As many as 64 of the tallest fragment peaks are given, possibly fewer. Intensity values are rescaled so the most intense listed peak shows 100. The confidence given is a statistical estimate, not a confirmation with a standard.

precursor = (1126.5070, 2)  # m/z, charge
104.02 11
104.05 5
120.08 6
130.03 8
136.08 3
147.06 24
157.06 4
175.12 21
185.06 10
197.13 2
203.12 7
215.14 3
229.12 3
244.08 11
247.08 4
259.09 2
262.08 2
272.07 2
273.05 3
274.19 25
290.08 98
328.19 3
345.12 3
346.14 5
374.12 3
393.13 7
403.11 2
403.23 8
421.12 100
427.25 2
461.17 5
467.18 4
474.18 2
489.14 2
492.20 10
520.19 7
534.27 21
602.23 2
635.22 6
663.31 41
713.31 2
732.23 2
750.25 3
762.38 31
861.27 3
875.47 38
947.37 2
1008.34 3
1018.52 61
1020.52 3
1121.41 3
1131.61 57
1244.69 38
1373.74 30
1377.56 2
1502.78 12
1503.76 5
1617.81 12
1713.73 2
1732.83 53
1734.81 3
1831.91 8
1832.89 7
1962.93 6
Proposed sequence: C[+71.0371]DMVDDEELLE[+14.0157]LVEMEVR
Est. probability: 0.40
Observed mass: 2250.999 Da
Identified fragments: y1 (175.12); y2 (274.19); y3 (403.23); y4 (534.27); y5 (663.31); y6 (762.38); y7 (875.47); y8 (1018.52); y9 (1131.61); y10 (1244.69); y11 (1373.74); y12 (1502.78); y13 (1617.81); y14 (1732.83); y15 (1831.91); y16 (1962.93); b2 (290.08); b3 (421.12); b4 (520.19); b5 (635.22); b6 (750.25); b8 (1008.34); b9 (1121.41); b11 (1377.56); b2-H2O (272.07); b3-H2O (403.11); b6-H2O (732.23); a1 (147.06); a2 (262.08); a3 (393.13); a4 (492.20); internal-VE (229.12); internal-DM (247.08); internal-EE (259.09); internal-DMV (346.14); internal-DMVD (461.17); imm(M) (104.05)

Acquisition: Sample from Bacillus subtilis subsp. subtilis str. 168. Sample conditions: strain: 168. Digestion of the proteins employed trypsin. MS instrument: Q Exactive.